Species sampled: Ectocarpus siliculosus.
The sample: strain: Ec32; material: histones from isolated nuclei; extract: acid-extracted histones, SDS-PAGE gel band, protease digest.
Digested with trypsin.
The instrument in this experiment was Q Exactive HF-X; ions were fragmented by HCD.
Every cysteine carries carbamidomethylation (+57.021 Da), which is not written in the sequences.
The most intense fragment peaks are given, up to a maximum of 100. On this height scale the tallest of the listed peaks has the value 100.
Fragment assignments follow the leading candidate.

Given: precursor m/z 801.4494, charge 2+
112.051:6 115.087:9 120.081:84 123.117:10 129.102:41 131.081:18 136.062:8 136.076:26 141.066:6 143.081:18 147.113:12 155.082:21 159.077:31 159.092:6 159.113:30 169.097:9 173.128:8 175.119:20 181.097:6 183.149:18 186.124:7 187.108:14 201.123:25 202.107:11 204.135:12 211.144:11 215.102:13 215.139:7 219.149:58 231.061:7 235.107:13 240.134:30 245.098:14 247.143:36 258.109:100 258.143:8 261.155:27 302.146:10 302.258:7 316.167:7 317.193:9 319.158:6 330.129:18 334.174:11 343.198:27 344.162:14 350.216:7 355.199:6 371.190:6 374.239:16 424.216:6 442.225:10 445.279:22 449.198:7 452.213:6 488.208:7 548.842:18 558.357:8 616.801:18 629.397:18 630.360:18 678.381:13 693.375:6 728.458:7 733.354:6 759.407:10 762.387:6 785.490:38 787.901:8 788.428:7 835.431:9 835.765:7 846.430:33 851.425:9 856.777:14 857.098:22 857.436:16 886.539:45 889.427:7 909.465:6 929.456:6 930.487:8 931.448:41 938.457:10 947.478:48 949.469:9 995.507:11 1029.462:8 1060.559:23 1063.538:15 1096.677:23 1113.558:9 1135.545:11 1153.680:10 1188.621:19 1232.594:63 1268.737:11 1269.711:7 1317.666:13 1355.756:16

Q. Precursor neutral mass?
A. 1600.884 Da, calculated as (m/z − 1.00728) × 2.

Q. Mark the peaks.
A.
147.113 y1 +K
204.135 y2 +G
261.155 y3 +G
374.239 y4 +L
445.279 y5 +A
558.357 y6 +I
629.397 y7 +A
728.458 y8 +V
785.490 y9 +G
886.539 y10 +T
1096.677 y12 +PI
548.842 y12^2
1153.680 y13 +G
1268.737 y14 +N(deam)
1355.756 y15 +S
678.381 y15^2
247.143 b2 +VF
334.174 b3 +S
449.198 b4 +N(deam)
129.102 y1-18
186.124 y2-18
187.108 y2-17
316.167 b3-18
488.208 b5-18
219.149 a2
240.134 internal-TGV-18
258.143 internal-TGV
120.081 Imm-F

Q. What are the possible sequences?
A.
1) VFSN(deam)GPITGVAIALGGK (confidence 0.99)

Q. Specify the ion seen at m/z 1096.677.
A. m/z 1096.677 is identified as y12, representing the last 12 residues (PITGVAIALGGK), charge 1+.

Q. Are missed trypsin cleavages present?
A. Missed sites: 0.

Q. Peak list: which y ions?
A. y1, y2, y3, y4, y5, y6, y7, y8, y9, y10, y12, y13, y14 and y15.

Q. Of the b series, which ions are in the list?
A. b2, b3 and b4.